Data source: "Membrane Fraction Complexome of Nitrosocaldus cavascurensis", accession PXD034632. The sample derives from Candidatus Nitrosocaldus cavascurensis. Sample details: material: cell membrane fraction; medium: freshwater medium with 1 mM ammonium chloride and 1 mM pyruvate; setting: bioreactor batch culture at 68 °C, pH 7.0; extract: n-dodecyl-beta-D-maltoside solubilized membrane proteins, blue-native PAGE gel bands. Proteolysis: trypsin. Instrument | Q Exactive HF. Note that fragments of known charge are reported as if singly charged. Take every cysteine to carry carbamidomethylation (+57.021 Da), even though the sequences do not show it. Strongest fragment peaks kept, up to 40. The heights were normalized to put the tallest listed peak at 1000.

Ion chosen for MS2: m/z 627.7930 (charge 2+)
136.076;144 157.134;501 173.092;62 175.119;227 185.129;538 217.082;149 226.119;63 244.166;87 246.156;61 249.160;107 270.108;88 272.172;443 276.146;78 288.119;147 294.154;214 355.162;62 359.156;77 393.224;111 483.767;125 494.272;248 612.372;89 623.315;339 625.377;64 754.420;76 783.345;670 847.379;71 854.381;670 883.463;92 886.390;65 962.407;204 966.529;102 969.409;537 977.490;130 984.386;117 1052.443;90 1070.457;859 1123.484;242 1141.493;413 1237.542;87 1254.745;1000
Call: IATDACETFAR
Confidence: confident
Modifications: only the fixed ones
Calculated mass: 1253.5710 Da
Precursor mass error: +0.3 ppm
Intensity explained: 64%
Bonds covered: 10 of 10
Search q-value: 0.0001
From protein: Phasin family protein (NCAV_1536, A0A2K5ASU2)
Species: Candidatus Nitrosocaldus
Residues whose order the peaks leave open: none
Explained peaks:
136.076;144[unassigned] 157.134;501[a2] 173.092;62[internal-AT] 175.119;227[y1] 185.129;538[b2] 217.082;149[internal-TD] 226.119;63[unassigned] 244.166;87[unassigned] 246.156;61[y2] 249.160;107[unassigned] 270.108;88[internal-ATD-18] 272.172;443[unassigned] 276.146;78[unassigned] 288.119;147[internal-ATD] 294.154;214[unassigned] 355.162;62[unassigned] 359.156;77[internal-ATDA] 393.224;111[y3] 483.767;125[unassigned] 494.272;248[y4] 612.372;89[unassigned] 623.315;339[y5] 625.377;64[unassigned] 754.420;76[unassigned] 783.345;670[y6] 847.379;71[unassigned] 854.381;670[y7] 883.463;92[unassigned] 886.390;65[unassigned] 962.407;204[unassigned] 966.529;102[unassigned] 969.409;537[y8] 977.490;130[unassigned] 984.386;117[unassigned] 1052.443;90[y9-18] 1070.457;859[y9] 1123.484;242[y10-18] 1141.493;413[y10] 1237.542;87[unassigned] 1254.745;1000[unassigned]